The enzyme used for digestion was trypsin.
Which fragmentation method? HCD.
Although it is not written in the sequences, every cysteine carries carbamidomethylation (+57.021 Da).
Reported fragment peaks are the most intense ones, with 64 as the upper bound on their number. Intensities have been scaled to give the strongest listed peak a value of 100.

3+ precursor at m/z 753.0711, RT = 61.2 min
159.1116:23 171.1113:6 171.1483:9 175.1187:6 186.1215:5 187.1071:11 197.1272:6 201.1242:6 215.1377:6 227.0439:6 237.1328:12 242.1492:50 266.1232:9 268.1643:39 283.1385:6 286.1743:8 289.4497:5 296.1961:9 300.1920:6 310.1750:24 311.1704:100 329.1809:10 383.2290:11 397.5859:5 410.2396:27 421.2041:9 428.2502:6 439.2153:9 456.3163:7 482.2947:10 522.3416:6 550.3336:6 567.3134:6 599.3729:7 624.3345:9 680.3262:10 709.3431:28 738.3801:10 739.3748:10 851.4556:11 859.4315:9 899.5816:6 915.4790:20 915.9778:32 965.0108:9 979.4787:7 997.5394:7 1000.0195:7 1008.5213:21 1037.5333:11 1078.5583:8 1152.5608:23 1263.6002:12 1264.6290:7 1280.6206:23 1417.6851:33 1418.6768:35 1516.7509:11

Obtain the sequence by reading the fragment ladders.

At charge 3+, a precursor m/z of 753.0711 gives a neutral mass of 2256.191 Da.

Reading from the C-terminal end, the y series starts at water plus a proton (19.018):
y2 310.1750: +291.1572 = a gap that fits K + Y (order open)
y3 439.2153: +129.0403 = E
y4 567.3134: +128.0981 = K
y5 624.3345: +57.0211 = G
y6 738.3801: +114.0456 = N
y7 851.4556: +113.0755 = L/I
y8 1037.5333: +186.0777 = W
y9 1152.5608: +115.0275 = D
y10 1280.6206: +128.0598 = Q
y11 1417.6851: +137.0645 = H
y12 1516.7509: +99.0658 = V
Subtract the last y ion from the whole peptide (MH+): 740.45 = a gap (residues unknown)

From the N-terminus, the b series, with one proton (1.007) as its origin:
b2 242.1492: +241.1419 = a gap that fits L/I + Q (order open)
b3 329.1809: +87.0317 = S
b4 428.2502: +99.0693 = V

The complement of y 1516.7509 lies 313.20 from b 428.2502: a gap (residues unknown)

What the steps support is [241.1419 Da]SV[313.20 Da]VHQDWLNGKE[291.1572 Da]; they leave the rest open. Each L may be isoleucine.

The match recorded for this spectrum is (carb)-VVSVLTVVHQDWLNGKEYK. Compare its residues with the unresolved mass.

(carb)-VV accounts for the 241.1419 gap (calc. 241.143).
LTV accounts for the 313.20 gap (calc. 313.200).
YK accounts for the 291.1572 gap (calc. 291.158).
Total: 2256.190 Da calculated, 2256.191 Da from the precursor.

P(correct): 0.99
Peak labels:
internal VS-28 159.11
internal GK 186.12
internal VS 187.11
internal LT-18 197.13
internal TV 201.12
internal LT 215.14
internal VH 237.13
b(2) 242.15
internal HQ 266.12
internal VSV-18 268.16
internal VSV 286.17
internal SVL 300.19
y(2) 310.18
b(3)-18 311.17
b(3) 329.18
b(4)-18 410.24
y(3)-18 421.20
b(4) 428.25
y(3) 439.22
y(4) 567.31
y(5) 624.33
y(11)^2+ 709.34
y(6) 738.38
y(7) 851.46
y(15)^2+ 915.48
y(15)^2+ 13C 915.98
y(16)^2+ 965.01
y(17)-17^2+ 1000.02
y(17)^2+ 1008.52
y(8) 1037.53
y(9) 1152.56
y(10)-17 1263.60
y(10) 1280.62
y(11) 1417.69
y(11) 13C 1418.68
y(12) 1516.75